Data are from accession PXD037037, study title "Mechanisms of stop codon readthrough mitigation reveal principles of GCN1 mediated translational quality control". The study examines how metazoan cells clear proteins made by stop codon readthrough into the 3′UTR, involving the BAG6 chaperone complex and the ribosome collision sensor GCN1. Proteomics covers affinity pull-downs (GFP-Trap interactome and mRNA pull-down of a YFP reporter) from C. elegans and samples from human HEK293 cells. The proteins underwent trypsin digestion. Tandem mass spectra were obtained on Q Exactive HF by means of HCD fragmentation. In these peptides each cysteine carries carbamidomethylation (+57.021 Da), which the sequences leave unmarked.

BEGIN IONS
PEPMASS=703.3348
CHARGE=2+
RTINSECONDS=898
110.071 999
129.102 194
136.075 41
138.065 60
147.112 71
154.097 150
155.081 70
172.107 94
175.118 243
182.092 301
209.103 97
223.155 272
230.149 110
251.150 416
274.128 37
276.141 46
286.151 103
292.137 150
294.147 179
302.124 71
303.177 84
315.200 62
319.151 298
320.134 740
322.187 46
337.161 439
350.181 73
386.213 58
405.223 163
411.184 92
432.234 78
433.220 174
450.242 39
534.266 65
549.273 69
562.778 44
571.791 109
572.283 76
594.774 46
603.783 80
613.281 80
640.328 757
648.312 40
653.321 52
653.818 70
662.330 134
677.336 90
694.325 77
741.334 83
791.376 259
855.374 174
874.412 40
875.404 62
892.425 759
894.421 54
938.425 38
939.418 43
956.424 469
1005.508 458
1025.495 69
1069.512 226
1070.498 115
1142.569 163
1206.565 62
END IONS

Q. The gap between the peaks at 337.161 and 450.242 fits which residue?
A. The residue matching the gap of 113.081 is leucine or isoleucine (L/I), residue mass 113.084.

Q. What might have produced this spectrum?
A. QAHLTNQYM[Oxidation]QR - 99%

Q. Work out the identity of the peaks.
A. 110.071 (H immonium), 136.075 (Y immonium), 172.107 (a2), 175.118 (y1), 182.092 (b2-H2O), 209.103 (int(AH)), 223.155 (int(HL-CO)), 251.150 (int(HL)), 286.151 (y2-NH3), 303.177 (y2), 319.151 (b3-H2O), 320.134 (b3-NH3), 322.187 (int(AHL)), 337.161 (b3), 386.213 (y3-CH4SO), 432.234 (b4-H2O), 433.220 (b4-NH3), 450.242 (b4), 534.266 (b5-NH3), 549.273 (y4-CH4SO), 571.791 (y9-CH4SO++), 594.774 (y9-H2O++), 603.783 (y9++), 613.281 (y4), 648.312 (b6-NH3), 677.336 (y5-CH4SO), 694.325 (parent-H2O++), 741.334 (y5), 791.376 (y6-CH4SO), 855.374 (y6), 892.425 (y7-CH4SO), 956.424 (y7), 1005.508 (y8-CH4SO), 1069.512 (y8), 1142.569 (y9-CH4SO), 1206.565 (y9)

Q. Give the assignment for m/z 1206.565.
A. The ion y9 gives the peak at m/z 1206.565; it corresponds to the last 9 residues (HLTNQYMQR), charge 1+.

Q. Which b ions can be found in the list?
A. b3 and b4.

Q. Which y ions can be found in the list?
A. y1, y2, y4, y5, y6, y7, y8 and y9.

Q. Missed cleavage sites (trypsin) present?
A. No missed sites.